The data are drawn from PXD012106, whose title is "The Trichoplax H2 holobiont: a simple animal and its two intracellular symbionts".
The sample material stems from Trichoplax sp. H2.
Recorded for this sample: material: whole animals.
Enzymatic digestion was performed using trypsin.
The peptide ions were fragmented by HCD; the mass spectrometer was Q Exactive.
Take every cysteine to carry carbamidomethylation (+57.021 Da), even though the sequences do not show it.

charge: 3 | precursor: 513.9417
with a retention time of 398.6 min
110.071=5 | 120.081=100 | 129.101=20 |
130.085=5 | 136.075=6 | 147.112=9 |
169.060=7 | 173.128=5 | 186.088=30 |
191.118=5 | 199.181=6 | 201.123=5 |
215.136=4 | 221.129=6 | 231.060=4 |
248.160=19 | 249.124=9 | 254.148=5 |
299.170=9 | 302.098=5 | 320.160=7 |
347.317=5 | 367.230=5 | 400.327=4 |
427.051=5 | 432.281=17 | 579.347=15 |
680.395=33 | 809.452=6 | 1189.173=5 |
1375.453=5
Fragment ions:
147.11,y1
248.16,y2
432.28,y4
579.35,y5
680.40,y6
186.09,b2
299.17,b3
129.10,y1-18
130.09,y1-17
809.45,y7-18
169.06,b2-17
215.14,int LT
221.13,int FT-28
231.06,int DD
249.12,int FT
302.10,int DDA
320.16,int AFT
120.08,imm. F
Proposed peptides: {"ANLLDDAFTFALTK": "very high, 99%"}
Modified residues: none
Precursor error: +3.4 ppm
Intensity explained: 83%
Bonds covered: 7 of 13
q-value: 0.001